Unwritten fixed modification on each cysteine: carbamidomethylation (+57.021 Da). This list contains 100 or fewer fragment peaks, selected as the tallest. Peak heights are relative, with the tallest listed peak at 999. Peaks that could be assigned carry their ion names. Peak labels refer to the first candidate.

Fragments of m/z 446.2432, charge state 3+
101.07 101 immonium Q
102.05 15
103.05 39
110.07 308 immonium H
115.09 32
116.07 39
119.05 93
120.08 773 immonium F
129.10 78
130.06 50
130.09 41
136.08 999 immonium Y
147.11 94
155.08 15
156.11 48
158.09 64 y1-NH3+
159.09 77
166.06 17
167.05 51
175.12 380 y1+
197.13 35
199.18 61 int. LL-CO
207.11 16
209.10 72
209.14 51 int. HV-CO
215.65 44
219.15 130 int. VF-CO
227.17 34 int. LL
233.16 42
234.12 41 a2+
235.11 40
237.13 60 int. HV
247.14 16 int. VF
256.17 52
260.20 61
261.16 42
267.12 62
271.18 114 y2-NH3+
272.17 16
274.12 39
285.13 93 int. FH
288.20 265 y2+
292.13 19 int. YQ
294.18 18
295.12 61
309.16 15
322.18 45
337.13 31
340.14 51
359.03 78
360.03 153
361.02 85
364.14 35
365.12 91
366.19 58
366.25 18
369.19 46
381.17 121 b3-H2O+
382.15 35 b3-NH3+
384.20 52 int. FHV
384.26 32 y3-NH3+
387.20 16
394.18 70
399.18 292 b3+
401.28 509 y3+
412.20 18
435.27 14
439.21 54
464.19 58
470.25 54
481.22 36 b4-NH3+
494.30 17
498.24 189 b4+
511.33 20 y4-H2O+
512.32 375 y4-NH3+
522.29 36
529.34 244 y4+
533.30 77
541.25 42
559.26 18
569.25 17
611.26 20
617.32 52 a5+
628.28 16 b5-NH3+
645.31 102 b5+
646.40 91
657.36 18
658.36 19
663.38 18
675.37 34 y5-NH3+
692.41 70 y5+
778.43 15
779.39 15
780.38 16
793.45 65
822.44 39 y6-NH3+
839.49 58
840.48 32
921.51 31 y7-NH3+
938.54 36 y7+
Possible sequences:
1) NFHVFYQLLR - 99%
Modifications: none
Monoisotopic mass: 1335.7088 Da
Mass error: -0.8 ppm
Cleavages seen: 7 of 9
Protein: MYO1 (MEDL_47298, A0A8S3TLV4)
Position in protein: 204-213
Organism: Mytilus edulis
Measured neutral mass: 1335.708 Da
Order not fixed by the main ion series: N1-H3

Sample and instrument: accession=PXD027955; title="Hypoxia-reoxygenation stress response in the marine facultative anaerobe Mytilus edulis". The sample was prepared from Mytilus edulis. Sample details: material: digestive gland mitochondria; extract: phosphoprotein enrichment; treatment: normoxic control. Digestion protease: trypsin. Acquisition was done on Q Exactive.